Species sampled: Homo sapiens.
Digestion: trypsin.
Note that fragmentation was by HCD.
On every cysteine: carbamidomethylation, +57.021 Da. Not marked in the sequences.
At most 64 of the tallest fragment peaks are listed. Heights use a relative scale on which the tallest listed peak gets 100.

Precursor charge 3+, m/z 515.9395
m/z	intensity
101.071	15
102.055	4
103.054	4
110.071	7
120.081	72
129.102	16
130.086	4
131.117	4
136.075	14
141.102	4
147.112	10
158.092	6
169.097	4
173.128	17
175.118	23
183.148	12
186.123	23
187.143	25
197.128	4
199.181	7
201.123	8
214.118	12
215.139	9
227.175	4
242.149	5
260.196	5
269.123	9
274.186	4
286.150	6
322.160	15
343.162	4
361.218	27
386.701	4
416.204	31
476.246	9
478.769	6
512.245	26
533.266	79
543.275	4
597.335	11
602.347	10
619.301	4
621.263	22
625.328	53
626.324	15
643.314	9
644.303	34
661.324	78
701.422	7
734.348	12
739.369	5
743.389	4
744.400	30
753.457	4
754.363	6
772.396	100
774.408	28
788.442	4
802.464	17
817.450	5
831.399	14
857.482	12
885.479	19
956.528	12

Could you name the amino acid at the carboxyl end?
The residue is arginine (R).

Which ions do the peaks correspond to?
{"b6": 772.396, "y5": 533.266, "y6": 661.324, "immonium F": 120.081, "b5": 625.328, "y6-NH3": 644.303, "a6": 744.400, "y7": 774.408, "y3": 361.218, "b4": 512.245, "y1": 175.118, "b7": 885.479, "immonium Q": 101.071, "y6-H2O 2+": 322.160, "a7": 857.482, "a5": 597.335, "y6-H2O": 643.314, "y4": 476.246, "b2-NH3": 269.123, "b2": 286.150, "y1-NH3": 158.092, "internal IQ": 242.149, "a1": 102.055, "b6 2+": 386.701, "y2": 274.186}

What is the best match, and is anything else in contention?
ERPELFIQGDSVR, 0.99

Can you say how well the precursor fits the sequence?
By calculation the m/z is 515.9388, which means an error of +1.3 ppm.

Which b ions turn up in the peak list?
b2, b4, b5, b6 and b7.

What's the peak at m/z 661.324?
The ion y6 accounts for m/z 661.324: the last 6 residues (QGDSVR), charge 1+.

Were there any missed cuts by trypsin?
None were missed.